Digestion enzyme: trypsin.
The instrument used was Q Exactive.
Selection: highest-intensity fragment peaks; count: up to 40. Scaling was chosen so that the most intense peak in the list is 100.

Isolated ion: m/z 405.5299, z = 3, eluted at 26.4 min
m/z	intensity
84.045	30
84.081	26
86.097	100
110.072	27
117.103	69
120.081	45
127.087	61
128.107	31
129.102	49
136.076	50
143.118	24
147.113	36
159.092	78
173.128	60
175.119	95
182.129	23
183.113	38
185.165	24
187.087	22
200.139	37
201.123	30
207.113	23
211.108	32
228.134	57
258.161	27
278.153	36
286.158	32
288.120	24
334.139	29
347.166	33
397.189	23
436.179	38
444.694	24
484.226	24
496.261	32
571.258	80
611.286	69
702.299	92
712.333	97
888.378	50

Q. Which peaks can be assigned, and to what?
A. 175.119 (y(1) +R) | 347.166 (y(3) +GD) | 484.226 (y(4) +H) | 571.258 (y(5) +S) | 702.299 (y(6) +M) | 888.378 (y(7) +W) | 444.694 (y(7)^2) | 228.134 (b(2) +VQ) | 436.179 (y(7)-NH3^2) | 211.108 (b(2)-NH3) | 496.261 (b(4)-NH3) | 200.139 (a(2)) | 84.045 (imm. Q-NH3) | 110.072 (imm. H) | 159.092 (imm. W)

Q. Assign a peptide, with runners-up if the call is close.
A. VQVWMSHGDR
Conf.: 99%

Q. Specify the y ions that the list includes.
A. y1, y3, y4, y5, y6 and y7.